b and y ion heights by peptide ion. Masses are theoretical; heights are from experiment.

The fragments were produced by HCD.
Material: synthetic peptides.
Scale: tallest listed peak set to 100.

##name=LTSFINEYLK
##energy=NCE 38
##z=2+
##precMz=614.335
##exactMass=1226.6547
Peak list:
147.113 = 44 y1
215.139 = 55 b2
260.197 = 46 y2
423.260 = 68 y3
449.239 = 5 b4
552.303 = 40 y4
666.346 = 100 y5
779.430 = 80 y6
926.498 = 37 y7
1013.530 = 76 y8
1114.578 = 27 y9
$$$$

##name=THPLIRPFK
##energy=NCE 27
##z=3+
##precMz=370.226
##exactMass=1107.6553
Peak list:
147.113 = 9 y1
239.114 = 65 b2
294.181 = 2 y2
387.255 = 3 y6²⁺
391.234 = 5 y3
435.782 = 100 y7²⁺
449.251 = 1 b4
504.311 = 2 y8²⁺
547.335 = 8 y4
660.419 = 47 y5
773.503 = 34 y6
870.556 = 2 y7
$$$$

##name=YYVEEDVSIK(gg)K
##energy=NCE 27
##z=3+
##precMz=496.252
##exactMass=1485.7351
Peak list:
147.113 = 20 y1
251.671 = 2 y3²⁺
295.187 = 7 y4²⁺
327.134 = 36 b2
389.251 = 32 y2
426.202 = 12 b3
502.335 = 27 y3
531.277 = 3 y8²⁺
555.245 = 11 b4
580.812 = 13 y9²⁺
589.367 = 100 y4
662.343 = 3 y10²⁺
684.288 = 6 b5
688.435 = 10 y5
799.314 = 40 b6
803.462 = 12 y6
898.383 = 3 b7
932.505 = 22 y7
1061.547 = 9 y8
$$$$

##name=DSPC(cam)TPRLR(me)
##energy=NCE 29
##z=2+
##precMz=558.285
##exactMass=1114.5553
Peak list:
189.135 = 5 y1
457.255 = 16 y7²⁺
500.771 = 100 y8²⁺
555.373 = 2 y4
927.435 = 2 b8
$$$$